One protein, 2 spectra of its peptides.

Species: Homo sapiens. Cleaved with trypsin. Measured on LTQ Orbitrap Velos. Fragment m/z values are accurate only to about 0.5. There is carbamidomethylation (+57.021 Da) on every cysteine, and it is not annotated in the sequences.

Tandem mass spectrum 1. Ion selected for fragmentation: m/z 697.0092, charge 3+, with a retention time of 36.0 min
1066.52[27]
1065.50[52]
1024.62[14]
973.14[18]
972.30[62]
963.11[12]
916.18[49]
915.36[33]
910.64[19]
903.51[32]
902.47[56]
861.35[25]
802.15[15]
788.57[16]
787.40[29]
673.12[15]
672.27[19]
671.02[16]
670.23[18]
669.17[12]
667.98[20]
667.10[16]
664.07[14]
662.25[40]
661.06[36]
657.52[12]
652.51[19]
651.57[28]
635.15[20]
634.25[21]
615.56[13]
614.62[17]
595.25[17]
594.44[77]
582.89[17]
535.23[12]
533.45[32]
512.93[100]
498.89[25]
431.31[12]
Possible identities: {"LRPM(ox)SM(ox)LYYDDGQNIIK": "99%"}
Peak identities: 512.93 = b8^2+, 594.44 = b9^2+, 972.30 = b16^2+, 902.47 = y8, 1065.50 = y9, 915.36 = b15^2+, 533.45 = y9^2+, 903.51 = y8 13C, 787.40 = y7, 1066.52 = y9 13C, 861.35 = b7, 672.27 = y6, 910.64 = y15^2+, 802.15 = b13^2+, 1024.62 = b8, 431.31 = b7^2+, 963.11 = b16-18^2+

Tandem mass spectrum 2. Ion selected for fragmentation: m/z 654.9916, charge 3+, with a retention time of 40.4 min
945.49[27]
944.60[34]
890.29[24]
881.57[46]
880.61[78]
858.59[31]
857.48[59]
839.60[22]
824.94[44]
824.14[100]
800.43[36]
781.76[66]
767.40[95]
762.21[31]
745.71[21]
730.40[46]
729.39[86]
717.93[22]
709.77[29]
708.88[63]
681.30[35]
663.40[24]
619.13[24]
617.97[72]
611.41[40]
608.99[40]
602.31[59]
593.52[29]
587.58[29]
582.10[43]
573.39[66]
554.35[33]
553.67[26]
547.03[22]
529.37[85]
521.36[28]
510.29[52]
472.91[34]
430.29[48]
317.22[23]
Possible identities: {"IACEQCQESGASLVLLGK": "99%"}
Peak identities: 824.14 = b15^2+, 767.40 = b14^2+, 729.39 = y7, 529.37 = y5, 880.61 = b16^2+, 617.97 = b11^2+, 573.39 = b10-18^2+, 602.31 = b5, 857.48 = y9, 430.29 = y4, 730.40 = y7 13C, 582.10 = b10^2+, 800.43 = y8, 681.30 = y13^2+, 472.91 = y10^2+, 944.60 = y10, 858.59 = y9 13C, 762.21 = b6, 553.67 = b9^2+, 890.29 = b7 or y16^2+, 317.22 = y3, 839.60 = y9-18, 717.93 = b13^2+, 745.71 = y14^2+

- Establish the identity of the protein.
  Inhibin beta A chain (INHBA, P08476).

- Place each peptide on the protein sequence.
  IACEQCQESGASLVLLGK (242-259), LRPMSMLYYDDGQNIIK (396-412).

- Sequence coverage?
  They account for 35 of the protein's 426 residues (8%).